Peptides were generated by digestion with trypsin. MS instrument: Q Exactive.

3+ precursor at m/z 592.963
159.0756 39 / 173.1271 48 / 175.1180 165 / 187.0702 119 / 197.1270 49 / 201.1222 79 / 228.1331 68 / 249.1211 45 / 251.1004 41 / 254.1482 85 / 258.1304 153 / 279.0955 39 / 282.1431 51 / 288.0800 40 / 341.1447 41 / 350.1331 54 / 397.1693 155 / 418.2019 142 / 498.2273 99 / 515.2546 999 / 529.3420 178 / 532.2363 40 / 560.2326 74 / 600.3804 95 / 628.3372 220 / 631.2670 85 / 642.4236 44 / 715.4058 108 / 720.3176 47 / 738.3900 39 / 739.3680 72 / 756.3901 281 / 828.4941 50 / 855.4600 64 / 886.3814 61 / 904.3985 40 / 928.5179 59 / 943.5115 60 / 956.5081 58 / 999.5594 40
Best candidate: EGLDYAATTVQLPGGER
Reliability: 0.99
Could also be: none close
Monoisotopic mass: 1775.8690 Da; Explained intensity: 77%; Cleavages seen: 10 of 16; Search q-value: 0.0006
Marked peaks:
159.08: a2
173.13: int(TV-CO)
175.12: y1
187.07: b2
201.12: int(TV)
228.13: int(VQ)
251.10: int(DY-CO)
258.13: y5 2+
279.10: int(DY)
282.14: b3-H2O
341.14: int(PGGE)
350.13: int(DYA)
397.17: b4-H2O
418.20: y4
498.23: y5-NH3
515.25: y5
560.23: b5-H2O
628.34: y6
631.27: b6-H2O
720.32: b7
738.39: y7-H2O
739.37: y14 2+
756.39: y7
855.46: y8
904.40: b9-H2O
956.51: y9